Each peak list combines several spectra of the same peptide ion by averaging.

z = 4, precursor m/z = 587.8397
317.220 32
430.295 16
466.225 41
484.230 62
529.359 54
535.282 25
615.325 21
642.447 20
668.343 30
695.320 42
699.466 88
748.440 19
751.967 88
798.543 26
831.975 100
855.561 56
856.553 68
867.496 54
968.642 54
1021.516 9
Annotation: y3 +GLK at 317.220, y4 +L at 430.295, y5 +V at 529.359, y6 +I at 642.447, y7 +G at 699.466, y8 +V at 798.543, y9 +G at 855.561, y10 +L at 968.642, y16++ at 751.967, y17++ +C(+57.02) at 831.975, y18++ +A at 867.496, b6 at 615.325, b5-H2O at 484.230, b7-H2O at 668.343
Assignment: TLADTLAC(+57.02)GAVGHILGVGIVLGLK
How sure: fairly confident, 90%
Other possibilities: n/a
Modifications: carbamidomethylation on C8
Theoretical neutral mass: 2347.3297 Da
Intensity explained: 77%

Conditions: The sample was taken from Zea mays. Fragmented using CID.